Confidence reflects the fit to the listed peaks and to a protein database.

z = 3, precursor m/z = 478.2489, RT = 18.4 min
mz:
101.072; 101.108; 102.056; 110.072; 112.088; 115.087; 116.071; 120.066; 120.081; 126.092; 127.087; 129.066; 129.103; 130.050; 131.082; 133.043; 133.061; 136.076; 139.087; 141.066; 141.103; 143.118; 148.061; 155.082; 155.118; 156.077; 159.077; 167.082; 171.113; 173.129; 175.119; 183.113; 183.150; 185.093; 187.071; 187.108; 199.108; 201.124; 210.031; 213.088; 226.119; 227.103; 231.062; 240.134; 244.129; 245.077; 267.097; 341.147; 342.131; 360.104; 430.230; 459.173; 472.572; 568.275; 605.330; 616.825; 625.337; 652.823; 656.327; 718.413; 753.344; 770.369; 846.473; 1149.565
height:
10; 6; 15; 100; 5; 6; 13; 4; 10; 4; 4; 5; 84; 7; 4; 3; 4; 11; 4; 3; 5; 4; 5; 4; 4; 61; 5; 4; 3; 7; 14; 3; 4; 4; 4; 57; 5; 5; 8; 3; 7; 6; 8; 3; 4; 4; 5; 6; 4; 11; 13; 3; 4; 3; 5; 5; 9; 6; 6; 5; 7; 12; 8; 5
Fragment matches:
  156.08 y_1 +H
  605.33 y_5
  718.41 y_6 +L
  846.47 y_7 +Q
  652.82 y_11(2+)
  244.13 b_2 +KD
  226.12 b_2-H2O
  227.10 b_2-NH3
  341.15 b_3-H2O
  342.13 b_3-NH3
  101.11 a_1
  472.57 parent-NH3(3+)
  360.10 internal-DDE
  459.17 internal-DDEV
  101.07 Imm-Q
  102.06 Imm-E
  110.07 Imm-H
  112.09 Imm-R-NH3
Call: KDDEVQLVRGHH (99%)
PTMs: none
Theoretical neutral mass: 1431.7219 Da
Error: +2.1 ppm
Share of listed intensity explained: 40%
Bonds covered: 6 of 11
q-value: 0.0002

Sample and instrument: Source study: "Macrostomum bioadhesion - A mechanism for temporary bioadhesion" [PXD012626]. Sample: Macrostomum lignano. The sample: strain: DV1; material: tail tissue; extract: deglycosylated. Digest: Lys-N. Instrument = Q Exactive; fragmentation = HCD.